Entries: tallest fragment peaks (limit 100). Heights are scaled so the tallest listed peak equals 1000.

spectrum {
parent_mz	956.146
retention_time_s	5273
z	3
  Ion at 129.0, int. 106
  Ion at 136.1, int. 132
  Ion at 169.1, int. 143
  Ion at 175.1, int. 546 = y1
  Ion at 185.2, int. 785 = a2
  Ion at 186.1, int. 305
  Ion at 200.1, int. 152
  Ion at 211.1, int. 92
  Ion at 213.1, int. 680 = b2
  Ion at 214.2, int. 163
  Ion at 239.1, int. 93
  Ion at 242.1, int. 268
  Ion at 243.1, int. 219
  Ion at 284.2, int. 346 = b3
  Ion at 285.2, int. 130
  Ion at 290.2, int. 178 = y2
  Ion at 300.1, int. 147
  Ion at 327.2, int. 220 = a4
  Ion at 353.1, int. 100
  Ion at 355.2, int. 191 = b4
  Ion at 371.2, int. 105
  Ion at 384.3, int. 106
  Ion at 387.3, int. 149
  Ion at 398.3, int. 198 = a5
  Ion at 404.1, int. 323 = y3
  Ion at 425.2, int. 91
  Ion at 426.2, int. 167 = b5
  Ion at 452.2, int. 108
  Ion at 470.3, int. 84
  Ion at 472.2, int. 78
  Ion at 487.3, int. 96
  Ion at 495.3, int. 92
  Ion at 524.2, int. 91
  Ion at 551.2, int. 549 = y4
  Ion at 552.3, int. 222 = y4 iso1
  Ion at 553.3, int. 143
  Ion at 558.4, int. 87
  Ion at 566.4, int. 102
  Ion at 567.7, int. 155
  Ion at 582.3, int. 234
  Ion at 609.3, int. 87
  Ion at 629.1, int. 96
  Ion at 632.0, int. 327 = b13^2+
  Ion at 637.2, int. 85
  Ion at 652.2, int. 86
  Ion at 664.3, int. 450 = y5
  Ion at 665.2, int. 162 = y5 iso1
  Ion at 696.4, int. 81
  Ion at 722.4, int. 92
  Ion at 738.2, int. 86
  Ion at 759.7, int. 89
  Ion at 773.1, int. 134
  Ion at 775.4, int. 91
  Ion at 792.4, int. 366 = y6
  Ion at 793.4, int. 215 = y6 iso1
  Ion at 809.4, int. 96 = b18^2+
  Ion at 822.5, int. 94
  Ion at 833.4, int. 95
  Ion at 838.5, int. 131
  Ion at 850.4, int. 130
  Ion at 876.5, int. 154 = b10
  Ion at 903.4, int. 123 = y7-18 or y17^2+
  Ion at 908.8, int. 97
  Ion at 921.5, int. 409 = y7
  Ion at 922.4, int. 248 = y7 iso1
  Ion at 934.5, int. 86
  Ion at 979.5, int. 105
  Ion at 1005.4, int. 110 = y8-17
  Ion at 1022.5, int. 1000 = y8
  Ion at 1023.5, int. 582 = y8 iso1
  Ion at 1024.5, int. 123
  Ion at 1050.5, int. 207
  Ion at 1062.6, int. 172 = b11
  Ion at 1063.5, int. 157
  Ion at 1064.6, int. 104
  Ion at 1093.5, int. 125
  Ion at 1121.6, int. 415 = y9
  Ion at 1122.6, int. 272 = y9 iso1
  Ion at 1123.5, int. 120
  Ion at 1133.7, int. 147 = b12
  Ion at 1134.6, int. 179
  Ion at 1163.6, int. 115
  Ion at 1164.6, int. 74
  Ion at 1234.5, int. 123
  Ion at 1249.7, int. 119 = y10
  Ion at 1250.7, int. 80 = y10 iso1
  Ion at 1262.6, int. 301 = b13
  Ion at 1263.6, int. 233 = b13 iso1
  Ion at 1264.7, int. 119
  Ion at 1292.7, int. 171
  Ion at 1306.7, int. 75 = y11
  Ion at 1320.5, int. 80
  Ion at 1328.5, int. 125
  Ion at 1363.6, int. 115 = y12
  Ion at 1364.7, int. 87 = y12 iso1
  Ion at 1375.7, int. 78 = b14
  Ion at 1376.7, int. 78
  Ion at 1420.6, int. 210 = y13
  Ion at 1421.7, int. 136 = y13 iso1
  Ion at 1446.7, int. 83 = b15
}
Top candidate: IVAAAANAGHWAELAGGGQVTEQIFNDR
Probability: 0.99
Next best: none close
Intensity explained: 60%; Backbone bonds with an ion: 22 of 27; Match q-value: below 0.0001; Species: Mycolicibacterium smegmatis; Observed mass: 2865.416 Da; Residues the ladder does not order: I1-V2, A6-H10

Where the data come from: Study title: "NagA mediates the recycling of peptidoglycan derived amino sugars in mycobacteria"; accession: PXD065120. The sample was taken from Mycolicibacterium smegmatis. Sample conditions: material: whole cells; medium: Middlebrook 7H9; time: mid-exponential phase (OD600 0.8); genotype: nagA deletion mutant. Proteins were proteolysed with trypsin. The measurements were made on Orbitrap Fusion. MS2 resolution: low (0.5 m/z tolerance).